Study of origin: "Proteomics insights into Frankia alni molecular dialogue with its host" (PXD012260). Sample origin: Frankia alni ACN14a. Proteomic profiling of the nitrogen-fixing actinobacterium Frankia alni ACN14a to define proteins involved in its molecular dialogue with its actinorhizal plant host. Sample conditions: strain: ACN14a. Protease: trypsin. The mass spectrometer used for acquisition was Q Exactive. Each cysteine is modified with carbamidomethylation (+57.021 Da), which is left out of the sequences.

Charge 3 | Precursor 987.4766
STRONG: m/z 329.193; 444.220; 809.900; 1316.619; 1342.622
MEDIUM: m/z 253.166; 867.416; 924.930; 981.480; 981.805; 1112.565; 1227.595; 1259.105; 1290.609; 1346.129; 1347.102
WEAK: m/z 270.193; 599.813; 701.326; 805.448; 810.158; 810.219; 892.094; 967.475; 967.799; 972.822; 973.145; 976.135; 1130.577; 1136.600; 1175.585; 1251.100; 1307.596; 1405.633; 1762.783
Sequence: IRPTNASGTVDDDGPHEVRLEAADDGPR
Conf.: good
Other contenders: none
Mods: none; Monoisotopic mass: 2959.4020 Da; Precursor mass error: +2.0 ppm; Share of listed intensity explained: 87%; Cleavages seen: 8 of 27; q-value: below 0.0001; Taxon: Frankia alni; Precursor neutral mass: 2959.408 Da; Order not shown by the fragments: I1-R2, P3-D11, G14-E17, V18-E21, A22-D24, G26-R28
Ion assignments: 329.193 (y3), 444.220 (y4), 701.326 (y7), 599.813 (y11++), 809.900 (y15++), 867.416 (y16++), 924.930 (y17++), 1346.129 (y26++), 270.193 (b2), 1112.565 (b11), 1227.595 (b12), 1342.622 (b13), 1762.783 (b17), 1259.105 (b24++), 1316.619 (b25++), 253.166 (b2-NH3), 1307.596 (b25-H2O++), 981.480 (precursor-H2O+++), 981.805 (precursor-NH3+++)